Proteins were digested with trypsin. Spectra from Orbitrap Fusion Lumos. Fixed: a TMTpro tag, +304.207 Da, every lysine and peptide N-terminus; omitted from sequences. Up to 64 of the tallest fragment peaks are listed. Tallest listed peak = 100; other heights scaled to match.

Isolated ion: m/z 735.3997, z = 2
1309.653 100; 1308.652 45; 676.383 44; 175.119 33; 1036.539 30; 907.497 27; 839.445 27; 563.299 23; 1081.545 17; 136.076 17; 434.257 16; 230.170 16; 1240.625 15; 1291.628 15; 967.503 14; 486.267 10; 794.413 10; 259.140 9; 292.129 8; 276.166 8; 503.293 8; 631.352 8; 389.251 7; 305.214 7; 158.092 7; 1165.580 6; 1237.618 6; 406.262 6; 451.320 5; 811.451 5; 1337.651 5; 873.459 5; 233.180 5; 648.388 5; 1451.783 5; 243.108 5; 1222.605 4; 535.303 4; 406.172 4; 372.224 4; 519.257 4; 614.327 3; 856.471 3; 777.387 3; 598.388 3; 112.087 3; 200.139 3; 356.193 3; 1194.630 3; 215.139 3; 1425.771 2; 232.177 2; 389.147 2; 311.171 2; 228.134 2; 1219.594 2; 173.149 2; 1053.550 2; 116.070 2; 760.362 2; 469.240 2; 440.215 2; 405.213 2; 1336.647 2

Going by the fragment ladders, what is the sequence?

The 2+ precursor ion, m/z 735.3997, has neutral mass 1468.785 Da.

We read the y series from the C-terminus, starting from water plus a proton (19.018):
y1 175.119: +156.101 = R
y2 276.166: +101.047 = T
y3 389.251: +113.085 = L/I
y4 503.293: +114.042 = N
y5 631.352: +128.059 = Q
y6 794.413: +163.061 = Y
y7 907.497: +113.084 = L/I
y8 1036.539: +129.042 = E
The last y ion falls 433.25 short of MH+, which corresponds to E with the terminal +304.21

b ladder (N-terminus first), start = proton (1.007):
b1 434.257: +433.250 = E with the terminal +304.21
b2 563.299: +129.042 = E
b3 676.383: +113.084 = L/I
b4 839.445: +163.062 = Y
b5 967.503: +128.058 = Q
b6 1081.545: +114.042 = N
b7 1194.630: +113.085 = L/I
From the final b ion to the full peptide (MH+, water subtracted): 257.15 = a gap that may be R + T (this step gives no order)

The peptide matched here is EELYQNLTR; its mass is calculated as 1468.785 Da. These steps cannot tell L from I.

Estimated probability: 0.99
What each peak is: 112.087 = imm. R-NH3 | 136.076 = imm. Y | 158.092 = y1-NH3 | 175.119 = y1 | 200.139 = internal NL-CO | 215.139 = internal LT | 228.134 = internal NL | 243.108 = internal QN | 259.140 = y2-NH3 | 276.166 = y2 | 292.129 = internal YQ | 305.214 = intact tag | 356.193 = internal QNL | 372.224 = y3-NH3 | 389.251 = y3 | 405.213 = internal LYQ | 406.172 = internal YQN | 406.262 = a1 | 434.257 = b1 | 486.267 = y4-NH3 | 503.293 = y4 | 519.257 = internal LYQN | 535.303 = a2 | 563.299 = b2 | 614.327 = y5-NH3 | 631.352 = y5 | 648.388 = a3 | 676.383 = b3 | 777.387 = y6-NH3 | 794.413 = y6 | 811.451 = a4 | 839.445 = b4 | 907.497 = y7 | 967.503 = b5 | 1036.539 = y8 | 1053.550 = a6 | 1081.545 = b6 | 1194.630 = b7